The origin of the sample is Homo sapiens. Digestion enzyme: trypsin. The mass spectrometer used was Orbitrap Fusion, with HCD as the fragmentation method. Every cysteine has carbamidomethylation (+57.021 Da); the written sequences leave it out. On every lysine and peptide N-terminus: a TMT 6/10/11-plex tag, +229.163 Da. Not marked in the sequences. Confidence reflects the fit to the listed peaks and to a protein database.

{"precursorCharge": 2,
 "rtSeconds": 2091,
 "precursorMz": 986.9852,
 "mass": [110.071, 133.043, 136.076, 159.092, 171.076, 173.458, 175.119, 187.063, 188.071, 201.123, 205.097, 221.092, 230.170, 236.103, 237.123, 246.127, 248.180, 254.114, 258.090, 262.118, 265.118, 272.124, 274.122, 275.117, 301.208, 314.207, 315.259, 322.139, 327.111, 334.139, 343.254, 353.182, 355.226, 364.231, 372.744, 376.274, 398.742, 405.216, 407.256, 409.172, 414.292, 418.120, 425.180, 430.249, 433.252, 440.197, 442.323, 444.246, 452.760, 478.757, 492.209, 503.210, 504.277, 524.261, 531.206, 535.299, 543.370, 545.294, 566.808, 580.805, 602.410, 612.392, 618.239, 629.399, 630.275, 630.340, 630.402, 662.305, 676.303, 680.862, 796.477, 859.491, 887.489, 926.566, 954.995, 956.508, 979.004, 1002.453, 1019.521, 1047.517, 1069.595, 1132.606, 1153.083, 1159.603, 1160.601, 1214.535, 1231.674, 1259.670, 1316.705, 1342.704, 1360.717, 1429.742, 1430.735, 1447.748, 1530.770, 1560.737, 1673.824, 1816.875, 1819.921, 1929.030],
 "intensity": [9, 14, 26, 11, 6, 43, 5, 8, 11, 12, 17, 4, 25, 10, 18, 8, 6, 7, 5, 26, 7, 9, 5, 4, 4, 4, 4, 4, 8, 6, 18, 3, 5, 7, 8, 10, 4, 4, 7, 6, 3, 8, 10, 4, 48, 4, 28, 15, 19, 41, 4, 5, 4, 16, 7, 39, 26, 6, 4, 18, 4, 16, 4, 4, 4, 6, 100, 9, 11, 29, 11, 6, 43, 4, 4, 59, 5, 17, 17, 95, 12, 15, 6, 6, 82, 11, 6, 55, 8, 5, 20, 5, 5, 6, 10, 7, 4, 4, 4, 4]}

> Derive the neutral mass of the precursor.
From (m/z − 1.00728) × 2 we get 1971.956 Da.

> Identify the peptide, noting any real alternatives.
LVTSPCCIVTSTYGW
Conf.: near certain
Could also be: none

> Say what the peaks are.
m/z 205.097: y1
m/z 262.118: y2
m/z 425.180: y3
m/z 343.254: b1
m/z 442.323: b2
m/z 543.370: b3
m/z 630.402: b4
m/z 887.489: b6
m/z 1047.517: b7
m/z 1160.601: b8
m/z 1259.670: b9
m/z 1360.717: b10
m/z 1447.748: b11
m/z 612.392: b4-H2O
m/z 1342.704: b10-H2O
m/z 1429.742: b11-H2O
m/z 315.259: a1
m/z 602.410: a4
m/z 859.491: a6
m/z 1019.521: a7
m/z 1132.606: a8
m/z 1231.674: a9
m/z 201.123: int. VT
m/z 221.092: int. YG
m/z 237.123: int. TY-CO
m/z 246.127: int. CI-CO
m/z 258.090: int. PC
m/z 265.118: int. TY
m/z 274.122: int. CI
m/z 314.207: int. IVT
m/z 322.139: int. TYG
m/z 409.172: int. STYG
m/z 418.120: int. PCC
m/z 531.206: int. PCCI
m/z 630.275: int. PCCIV
m/z 133.043: C(cam) immonium
m/z 136.076: Y immonium
m/z 159.092: W immonium
m/z 230.170: cleaved tag
m/z 1430.735: b11-H2O 13C

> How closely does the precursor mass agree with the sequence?
With a calculated m/z of 986.9891, the error comes to -4.0 ppm.

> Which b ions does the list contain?
b1, b2, b3, b4, b6, b7, b8, b9, b10 and b11.